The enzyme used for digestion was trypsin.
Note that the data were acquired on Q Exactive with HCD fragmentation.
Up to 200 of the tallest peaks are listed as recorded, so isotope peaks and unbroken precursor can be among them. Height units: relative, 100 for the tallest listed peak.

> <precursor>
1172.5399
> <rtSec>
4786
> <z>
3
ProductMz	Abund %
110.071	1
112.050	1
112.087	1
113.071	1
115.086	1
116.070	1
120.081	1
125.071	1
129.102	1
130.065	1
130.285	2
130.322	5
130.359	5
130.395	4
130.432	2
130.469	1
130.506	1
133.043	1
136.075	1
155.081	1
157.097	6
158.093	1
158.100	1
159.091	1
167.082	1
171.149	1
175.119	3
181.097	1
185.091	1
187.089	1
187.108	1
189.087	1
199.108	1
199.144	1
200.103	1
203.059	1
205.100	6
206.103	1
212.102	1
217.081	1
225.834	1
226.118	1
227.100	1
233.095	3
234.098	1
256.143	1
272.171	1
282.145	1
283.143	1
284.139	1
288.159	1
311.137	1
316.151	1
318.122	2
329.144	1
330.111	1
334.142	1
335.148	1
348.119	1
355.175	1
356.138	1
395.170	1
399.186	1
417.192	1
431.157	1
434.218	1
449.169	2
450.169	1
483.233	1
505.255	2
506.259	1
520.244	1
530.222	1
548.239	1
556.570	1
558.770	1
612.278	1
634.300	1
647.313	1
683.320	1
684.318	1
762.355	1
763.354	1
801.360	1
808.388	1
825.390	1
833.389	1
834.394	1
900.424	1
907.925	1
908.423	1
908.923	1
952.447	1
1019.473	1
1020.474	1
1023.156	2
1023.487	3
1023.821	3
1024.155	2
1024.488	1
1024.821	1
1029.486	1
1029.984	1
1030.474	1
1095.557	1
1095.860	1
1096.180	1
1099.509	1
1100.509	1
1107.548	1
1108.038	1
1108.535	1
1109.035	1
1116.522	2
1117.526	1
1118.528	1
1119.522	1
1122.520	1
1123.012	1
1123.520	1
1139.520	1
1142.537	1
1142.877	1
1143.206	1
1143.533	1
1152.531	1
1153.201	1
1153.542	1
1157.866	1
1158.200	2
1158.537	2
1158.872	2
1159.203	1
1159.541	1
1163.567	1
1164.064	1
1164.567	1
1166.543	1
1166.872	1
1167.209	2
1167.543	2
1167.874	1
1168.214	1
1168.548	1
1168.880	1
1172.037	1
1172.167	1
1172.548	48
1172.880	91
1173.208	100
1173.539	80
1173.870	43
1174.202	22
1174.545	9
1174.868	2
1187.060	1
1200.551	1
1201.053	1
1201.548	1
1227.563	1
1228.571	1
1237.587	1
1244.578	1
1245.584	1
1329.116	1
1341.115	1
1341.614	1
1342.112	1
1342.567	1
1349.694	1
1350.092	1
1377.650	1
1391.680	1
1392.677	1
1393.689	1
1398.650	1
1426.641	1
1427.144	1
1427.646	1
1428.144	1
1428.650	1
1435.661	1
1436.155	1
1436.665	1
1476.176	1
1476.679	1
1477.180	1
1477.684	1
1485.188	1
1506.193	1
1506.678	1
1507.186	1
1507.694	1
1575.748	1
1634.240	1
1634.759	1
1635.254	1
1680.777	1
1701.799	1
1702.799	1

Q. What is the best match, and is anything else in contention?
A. TMTDVVGNPEEERRAEFYFQPWAQEAVC[Carbamidomethyl]R
Estimated probability: 99%

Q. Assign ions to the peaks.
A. 175.119 is y1 | 335.148 is y2 | 434.218 is y3 | 505.255 is y4 | 634.300 is y5 | 762.355 is y6 | 833.389 is y7 | 1019.473 is y8 | 1116.522 is y9 | 558.770 is y9(2+) | 1244.578 is y10 | 1701.799 is y13 | 1029.486 is y16(2+) | 1107.548 is y17(2+) | 233.095 is b2 | 334.142 is b3 | 449.169 is b4 | 548.239 is b5 | 647.313 is b6 | 907.925 is b16(2+) | 1200.551 is b20(2+) | 1377.650 is b23(2+) | 1506.193 is b25(2+) | 158.093 is y1-NH3 | 318.122 is y2-NH3 | 417.192 is y3-NH3 | 1099.509 is y9-NH3 | 1227.563 is y10-NH3 | 1341.115 is y21-NH3(2+) | 1426.641 is y23-NH3(2+) | 1476.176 is y24-NH3(2+) | 431.157 is b4-H2O | 530.222 is b5-H2O | 205.100 is a2 | 520.244 is a5 | 1166.543 is prec-H2O(3+) | 1172.548 is prec(3+) | 311.137 is internal AQE-H2O | 316.151 is internal TDV | 329.144 is internal AQE | 330.111 is internal MTD-H2O | 348.119 is internal MTD | 355.175 is internal PWA | 483.233 is internal QPWA | 612.278 is internal PWAQE | 112.087 is immonium R-NH3 | 120.081 is immonium F | 133.043 is immonium C(cam) | 136.075 is immonium Y | 159.091 is immonium W | 206.103 is a2 isotope | 234.098 is b2 isotope | 450.169 is b4 isotope | 506.259 is y4 isotope | 763.354 is y6 isotope | 834.394 is y7 isotope | 908.423 is b16(2+) isotope | 908.923 is b16(2+) 2nd isotope | 1020.474 is y8 isotope | 1029.984 is y16(2+) isotope | 1100.509 is y9-NH3 isotope | 1117.526 is y9 isotope | 1118.528 is y9 2nd isotope | 1119.522 is y9 3rd isotope | 1166.872 is prec-H2O(3+) isotope | 1167.209 is prec-H2O(3+) 2nd isotope | 1167.543 is prec-H2O(3+) 3rd isotope | 1172.880 is prec(3+) isotope | 1173.208 is prec(3+) 2nd isotope | 1173.539 is prec(3+) 3rd isotope | 1201.053 is b20(2+) isotope | 1201.548 is b20(2+) 2nd isotope | 1228.571 is y10-NH3 isotope | 1245.584 is y10 isotope | 1341.614 is y21-NH3(2+) isotope | 1342.112 is y21-NH3(2+) 2nd isotope | 1427.144 is y23-NH3(2+) isotope | 1427.646 is y23-NH3(2+) 2nd isotope | 1428.144 is y23-NH3(2+) 3rd isotope | 1476.679 is y24-NH3(2+) isotope | 1477.180 is y24-NH3(2+) 2nd isotope | 1477.684 is y24-NH3(2+) 3rd isotope | 1702.799 is y13 isotope

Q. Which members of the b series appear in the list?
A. b2, b3, b4, b5, b6, b16, b20, b23 and b25.